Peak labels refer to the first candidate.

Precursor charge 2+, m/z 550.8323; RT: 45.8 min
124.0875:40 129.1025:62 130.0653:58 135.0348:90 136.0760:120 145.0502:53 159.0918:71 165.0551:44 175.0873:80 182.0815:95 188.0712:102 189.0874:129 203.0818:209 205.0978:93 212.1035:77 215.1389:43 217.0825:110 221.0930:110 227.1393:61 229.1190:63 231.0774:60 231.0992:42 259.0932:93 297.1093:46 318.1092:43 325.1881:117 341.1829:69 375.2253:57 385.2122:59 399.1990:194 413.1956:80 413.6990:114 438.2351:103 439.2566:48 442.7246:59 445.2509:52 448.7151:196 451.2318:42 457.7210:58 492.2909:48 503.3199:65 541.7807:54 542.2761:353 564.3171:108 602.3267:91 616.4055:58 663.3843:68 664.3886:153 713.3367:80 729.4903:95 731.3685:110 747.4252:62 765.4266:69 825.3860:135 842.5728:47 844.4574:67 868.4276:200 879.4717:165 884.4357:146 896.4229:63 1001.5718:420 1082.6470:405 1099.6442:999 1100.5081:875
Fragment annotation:
| m/z | ion |
|---|---|
| 375.2253 | y3 +KEV |
| 503.3199 | y4 +K |
| 616.4055 | y5 +I |
| 729.4903 | y6 +I |
| 842.5728 | y7 +I |
| 259.0932 | b2 +EE |
| 492.2909 | b8^2 |
| 229.1190 | y2-18 |
| 231.0992 | a2 |
First choice: EEIIIKKEV
Assignment confidence: 0.90
Mods: none | Elemental formula: C50H89N11O16 | Calculated mass: 1099.6489 Da | Mass error: +1.1 ppm | Intensity explained: 7% | Bonds covered: 6 of 8 | Taxon: Homo sapiens
Another precursor seems to contribute: SEDLRSHAW [z=2] - y1 205.0978, b2 217.0825, y3 413.1956, b7 825.3860, y7 884.4357, b8 896.4229

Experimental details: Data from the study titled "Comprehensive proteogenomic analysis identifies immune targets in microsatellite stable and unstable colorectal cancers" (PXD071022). The sample was taken from Homo sapiens. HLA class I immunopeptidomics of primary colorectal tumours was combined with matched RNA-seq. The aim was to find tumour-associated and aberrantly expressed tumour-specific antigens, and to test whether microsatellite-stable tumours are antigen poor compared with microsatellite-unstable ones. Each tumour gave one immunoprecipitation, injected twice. The sample: material: primary tumor tissue (colon); clinical group: colorectal signet ring cell carcinoma; extract: HLA class I peptides (W6/32 immunoprecipitation). Which protease was used? None; the peptides were measured undigested. The instrument was Orbitrap Ascend.